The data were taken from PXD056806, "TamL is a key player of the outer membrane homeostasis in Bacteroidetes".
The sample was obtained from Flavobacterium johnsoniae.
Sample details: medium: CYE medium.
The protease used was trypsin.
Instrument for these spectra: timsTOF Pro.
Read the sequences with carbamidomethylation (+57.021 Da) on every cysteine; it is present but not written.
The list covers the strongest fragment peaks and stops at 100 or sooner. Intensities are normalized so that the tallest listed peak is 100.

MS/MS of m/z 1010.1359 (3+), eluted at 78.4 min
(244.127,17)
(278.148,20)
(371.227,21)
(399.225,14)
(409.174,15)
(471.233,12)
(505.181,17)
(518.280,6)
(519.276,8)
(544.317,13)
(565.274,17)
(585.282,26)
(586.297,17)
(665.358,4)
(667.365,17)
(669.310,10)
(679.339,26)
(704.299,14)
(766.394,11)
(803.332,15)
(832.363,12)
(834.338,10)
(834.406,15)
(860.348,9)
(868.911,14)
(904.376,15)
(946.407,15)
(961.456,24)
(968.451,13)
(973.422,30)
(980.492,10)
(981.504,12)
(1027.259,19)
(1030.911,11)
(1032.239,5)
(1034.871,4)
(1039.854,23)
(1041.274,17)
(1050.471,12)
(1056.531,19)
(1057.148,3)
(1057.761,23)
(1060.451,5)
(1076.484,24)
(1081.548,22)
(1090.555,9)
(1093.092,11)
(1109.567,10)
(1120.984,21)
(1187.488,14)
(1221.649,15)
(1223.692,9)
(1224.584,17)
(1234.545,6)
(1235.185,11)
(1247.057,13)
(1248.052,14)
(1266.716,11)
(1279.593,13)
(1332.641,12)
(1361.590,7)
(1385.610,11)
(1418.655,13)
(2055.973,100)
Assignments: 518.280 y4, 665.358 y5, 766.394 y6, 980.492 y8, 1221.649 y10, 834.406 y15++, 2055.973 y18, 1279.593 y22++, 585.282 b5, 973.422 b8, 1361.590 b11, 371.227 y3-H2O, 1090.555 y9-H2O
Ranked matches:
#1 EDLLNEMQPYQSGGNMIQDVTFEEIK, 90%
Calculated mass: 3027.3842 Da | Error: +0.6 ppm | Matched intensity: 27% | Bond coverage: 9 of 25 | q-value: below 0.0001 | Neutral mass: 3027.386 Da | Residues the ladder does not order: E1-L4, E6-Q8, P9-Q11, S12-M16, I17-Q18, D19-V20, E23-K26